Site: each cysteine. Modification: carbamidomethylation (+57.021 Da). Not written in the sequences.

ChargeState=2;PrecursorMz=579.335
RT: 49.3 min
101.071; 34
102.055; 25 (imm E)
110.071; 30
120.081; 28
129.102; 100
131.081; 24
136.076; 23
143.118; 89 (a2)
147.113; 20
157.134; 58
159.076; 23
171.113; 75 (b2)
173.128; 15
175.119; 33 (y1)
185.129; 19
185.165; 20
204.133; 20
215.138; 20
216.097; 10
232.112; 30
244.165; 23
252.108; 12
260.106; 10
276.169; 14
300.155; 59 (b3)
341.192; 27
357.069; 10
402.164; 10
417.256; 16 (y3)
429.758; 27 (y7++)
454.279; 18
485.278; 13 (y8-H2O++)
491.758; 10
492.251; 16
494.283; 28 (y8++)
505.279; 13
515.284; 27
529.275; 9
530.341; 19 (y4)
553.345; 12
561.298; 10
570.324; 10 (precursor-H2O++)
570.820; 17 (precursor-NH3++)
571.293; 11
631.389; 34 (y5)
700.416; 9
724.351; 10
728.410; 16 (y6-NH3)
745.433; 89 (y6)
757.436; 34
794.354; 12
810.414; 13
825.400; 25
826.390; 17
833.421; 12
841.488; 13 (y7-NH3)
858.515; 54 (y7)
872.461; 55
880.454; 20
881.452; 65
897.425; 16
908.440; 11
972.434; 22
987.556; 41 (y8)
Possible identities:
#1 GLELNTINKR (0.50)
#2 GLELNTLNKR (0.50)
These differ only by I and L, which have the same mass.
Measured neutral mass: 1156.655 Da

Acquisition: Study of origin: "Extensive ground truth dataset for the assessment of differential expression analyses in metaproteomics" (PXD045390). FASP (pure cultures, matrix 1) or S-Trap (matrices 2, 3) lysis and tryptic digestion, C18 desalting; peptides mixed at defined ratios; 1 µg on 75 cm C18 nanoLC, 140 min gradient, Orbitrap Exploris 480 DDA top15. For digestion, trypsin was used. MS2 spectra: HCD, acquired on Orbitrap Exploris 480.